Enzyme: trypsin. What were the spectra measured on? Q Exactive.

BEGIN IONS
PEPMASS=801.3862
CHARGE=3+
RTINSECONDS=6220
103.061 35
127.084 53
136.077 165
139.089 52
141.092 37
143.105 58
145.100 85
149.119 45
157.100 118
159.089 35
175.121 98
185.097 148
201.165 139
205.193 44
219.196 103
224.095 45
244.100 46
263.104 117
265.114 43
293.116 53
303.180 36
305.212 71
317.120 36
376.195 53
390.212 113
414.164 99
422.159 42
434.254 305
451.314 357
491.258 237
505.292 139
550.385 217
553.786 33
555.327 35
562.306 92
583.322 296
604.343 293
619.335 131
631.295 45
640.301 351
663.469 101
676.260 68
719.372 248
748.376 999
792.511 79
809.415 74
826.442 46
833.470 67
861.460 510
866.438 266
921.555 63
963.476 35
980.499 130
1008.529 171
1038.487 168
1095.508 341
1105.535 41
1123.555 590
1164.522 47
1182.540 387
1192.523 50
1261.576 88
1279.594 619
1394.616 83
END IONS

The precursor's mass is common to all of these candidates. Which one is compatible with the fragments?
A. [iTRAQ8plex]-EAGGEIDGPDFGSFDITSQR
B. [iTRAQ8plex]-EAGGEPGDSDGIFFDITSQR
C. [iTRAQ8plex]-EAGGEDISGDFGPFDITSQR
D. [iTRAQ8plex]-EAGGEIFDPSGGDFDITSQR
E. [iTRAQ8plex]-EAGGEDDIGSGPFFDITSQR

Candidate D, [iTRAQ8plex]-EAGGEIFDPSGGDFDITSQR. Per candidate, the matched b and y ions number 13 for A, 12 for B, 13 for C, 21 for D and 12 for E.

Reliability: 0.99
Explained peaks: 175.121 [y1], 303.180 [y2], 390.212 [y3], 491.258 [y4], 604.343 [y5], 719.372 [y6], 866.438 [y7], 1038.487 [y9], 1095.508 [y10], 1182.540 [y11], 1279.594 [y12], 640.301 [y12²⁺], 1394.616 [y13], 434.254 [b1], 505.292 [b2], 562.306 [b3], 619.335 [b4], 748.376 [b5], 861.460 [b6], 1008.529 [b7], 1123.555 [b8], 1164.522 [y11-H2O], 1261.576 [y12-H2O], 631.295 [y12-H2O²⁺], 1105.535 [b8-H2O], 833.470 [a6], 263.104 [internal FD], 414.164 [internal PSGGD], 305.212 [tag ion]